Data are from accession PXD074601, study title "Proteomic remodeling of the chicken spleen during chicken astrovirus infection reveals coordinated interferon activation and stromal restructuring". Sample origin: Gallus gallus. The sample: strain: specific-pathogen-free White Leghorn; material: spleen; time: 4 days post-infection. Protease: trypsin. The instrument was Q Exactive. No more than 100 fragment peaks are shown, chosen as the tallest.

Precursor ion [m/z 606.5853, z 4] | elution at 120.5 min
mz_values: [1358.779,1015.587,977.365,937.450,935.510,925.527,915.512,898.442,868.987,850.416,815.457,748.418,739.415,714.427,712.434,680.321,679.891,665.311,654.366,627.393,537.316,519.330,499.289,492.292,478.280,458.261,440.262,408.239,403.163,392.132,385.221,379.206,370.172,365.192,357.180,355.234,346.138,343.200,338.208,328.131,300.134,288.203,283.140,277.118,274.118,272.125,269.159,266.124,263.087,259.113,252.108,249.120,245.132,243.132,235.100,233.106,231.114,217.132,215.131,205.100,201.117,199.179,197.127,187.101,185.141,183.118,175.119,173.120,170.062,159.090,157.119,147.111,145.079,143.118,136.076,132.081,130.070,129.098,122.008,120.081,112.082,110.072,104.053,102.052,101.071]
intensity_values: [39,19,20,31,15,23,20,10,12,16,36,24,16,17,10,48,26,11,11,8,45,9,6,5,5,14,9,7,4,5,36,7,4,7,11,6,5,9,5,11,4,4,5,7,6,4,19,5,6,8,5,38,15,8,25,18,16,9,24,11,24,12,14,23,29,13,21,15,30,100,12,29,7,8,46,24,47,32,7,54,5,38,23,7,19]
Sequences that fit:
* WSATQLLQHPFVTVTSNKPIR (99%)
Calculated mass: 2422.3121 Da; Explained intensity: 31%; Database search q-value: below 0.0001; Protein match: non-specific serine/threonine protein kinase (SLK, E1BQV7); Location: 281-301; Order taken from the database: W1-S2, A3-Q5, L7-Q8, P10-V12, T13-V14, N17-P19
Peak assignments: 175.119 [y1]; 288.203 [y2]; 627.393 [y5]; 714.427 [y6]; 408.239 [y7++]; 1015.587 [y9]; 1358.779 [y12]; 679.891 [y12++]; 748.418 [y13++]; 499.289 [y13+++]; 868.987 [y15++]; 925.527 [y16++]; 274.118 [b2]; 739.415 [y13-H2O++]; 343.200 [int. TQL]; 355.234 [int. QLL]; 379.206 [int. LQH]; 492.292 [int. LLQH]; 101.071 [imm. Q]; 110.072 [imm. H]; 120.081 [imm. F]; 159.090 [imm. W]